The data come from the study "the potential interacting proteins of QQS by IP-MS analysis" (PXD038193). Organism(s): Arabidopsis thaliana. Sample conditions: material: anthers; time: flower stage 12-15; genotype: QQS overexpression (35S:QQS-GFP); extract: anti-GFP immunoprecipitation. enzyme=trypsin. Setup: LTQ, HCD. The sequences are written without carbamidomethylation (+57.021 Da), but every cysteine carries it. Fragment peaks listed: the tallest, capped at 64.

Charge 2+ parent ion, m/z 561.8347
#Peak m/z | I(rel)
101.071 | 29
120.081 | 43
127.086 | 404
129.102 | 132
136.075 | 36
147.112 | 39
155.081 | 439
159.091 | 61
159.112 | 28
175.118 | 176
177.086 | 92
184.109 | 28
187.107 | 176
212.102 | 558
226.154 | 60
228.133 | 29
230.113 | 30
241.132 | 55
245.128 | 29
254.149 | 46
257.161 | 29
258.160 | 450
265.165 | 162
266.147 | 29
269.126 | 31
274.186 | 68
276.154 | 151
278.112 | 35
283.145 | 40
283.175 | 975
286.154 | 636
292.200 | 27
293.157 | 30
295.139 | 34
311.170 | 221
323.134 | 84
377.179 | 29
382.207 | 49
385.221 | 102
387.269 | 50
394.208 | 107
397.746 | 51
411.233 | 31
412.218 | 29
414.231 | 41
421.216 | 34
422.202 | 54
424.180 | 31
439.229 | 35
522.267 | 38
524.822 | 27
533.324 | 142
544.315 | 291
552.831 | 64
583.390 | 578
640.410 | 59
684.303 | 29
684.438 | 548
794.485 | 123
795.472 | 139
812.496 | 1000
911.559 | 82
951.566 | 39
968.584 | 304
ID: GPGVQTPVIVR - 99%
Modifications: none | Monoisotopic mass: 1121.6557 Da | Mass error: -0.8 ppm | Share of listed intensity explained: 67% | Bond coverage: 9 of 10
Interpreted peaks:
101.071,imm. Q
127.086,a2
155.081,b2
175.118,y1
184.109,a3
212.102,b3
228.133,internal-VQ
230.113,internal-QT
254.149,internal-PGV
257.161,y2-NH3
274.186,y2
283.175,a4
292.200,y5^2
293.157,b4-H2O
311.170,b4
382.207,internal-PGVQ
387.269,y3
397.746,y7-H2O^2
411.233,a5
421.216,b5-H2O
422.202,b5-NH3
439.229,b5
522.267,b6-H2O
533.324,y10^2
552.831,prec-H2O^2
583.390,y5
684.438,y6
794.485,y7-H2O
795.472,y7-NH3
812.496,y7
911.559,y8
951.566,y9-NH3
968.584,y9